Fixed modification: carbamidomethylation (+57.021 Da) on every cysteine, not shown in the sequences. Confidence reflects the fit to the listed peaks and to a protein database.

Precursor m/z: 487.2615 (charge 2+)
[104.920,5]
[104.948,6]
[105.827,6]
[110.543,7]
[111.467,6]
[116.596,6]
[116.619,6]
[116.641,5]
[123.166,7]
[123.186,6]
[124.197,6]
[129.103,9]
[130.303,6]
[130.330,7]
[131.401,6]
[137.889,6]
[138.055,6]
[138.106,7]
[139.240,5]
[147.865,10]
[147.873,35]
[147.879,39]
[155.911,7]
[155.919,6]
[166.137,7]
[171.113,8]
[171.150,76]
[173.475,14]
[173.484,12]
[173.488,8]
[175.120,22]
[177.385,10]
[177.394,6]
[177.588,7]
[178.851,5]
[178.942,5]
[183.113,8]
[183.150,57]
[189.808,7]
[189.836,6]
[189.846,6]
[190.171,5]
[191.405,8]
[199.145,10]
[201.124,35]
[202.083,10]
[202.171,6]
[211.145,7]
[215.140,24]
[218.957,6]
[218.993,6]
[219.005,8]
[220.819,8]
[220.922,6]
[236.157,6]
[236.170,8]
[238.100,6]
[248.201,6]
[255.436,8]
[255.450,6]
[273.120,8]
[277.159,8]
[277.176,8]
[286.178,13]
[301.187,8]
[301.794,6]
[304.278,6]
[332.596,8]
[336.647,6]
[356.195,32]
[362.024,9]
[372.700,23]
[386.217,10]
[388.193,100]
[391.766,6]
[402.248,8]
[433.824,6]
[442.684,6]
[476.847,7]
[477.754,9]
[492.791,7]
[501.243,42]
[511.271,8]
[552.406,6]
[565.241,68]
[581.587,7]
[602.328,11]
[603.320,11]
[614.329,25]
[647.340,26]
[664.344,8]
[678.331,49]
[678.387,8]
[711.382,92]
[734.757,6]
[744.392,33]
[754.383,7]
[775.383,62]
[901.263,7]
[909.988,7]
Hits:
#1 VVPIDM(+15.99)QR [very likely, 90%]
Precursor error: +2.3 ppm
Share of listed intensity explained: 41%
Bonds covered: 4 of 7
Observed mass: 972.508 Da
Order taken from the database: D5-Q7
Annotated peaks: 388.193 (y6^2), 711.382 (y6-CH4SO), 171.150 (a2), 565.241 (y4), 775.383 (y6), 678.331 (y5), 501.243 (y4-CH4SO), 356.195 (y6-CH4SO^2), 614.329 (y5-CH4SO), 175.120 (y1), 386.217 (y3-CH4SO), 199.145 (b2)

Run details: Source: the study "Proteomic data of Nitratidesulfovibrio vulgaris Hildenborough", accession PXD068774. Sample species: Nitratidesulfovibrio vulgaris str. Hildenborough. Cell pellets freeze-thaw lysed, deoxycholate, DTT/IAA, in-solution trypsin digestion, BSA spike, C18 ziptip desalting; nanoLC C18 120-min gradient, Orbitrap Fusion positive mode, CID MS2 in ion trap, label-free. Sample details: strain: Hildenborough DSM 644; material: whole cell pellet; treatment: no sulfamethoxazole; dose: 0 µM; medium: hydrogen, acetate, sulfate; time: day 31, late stationary phase; extract: tryptic digest of crude extract. Digested with trypsin. Fragmentation: HCD; instrument: Orbitrap Fusion.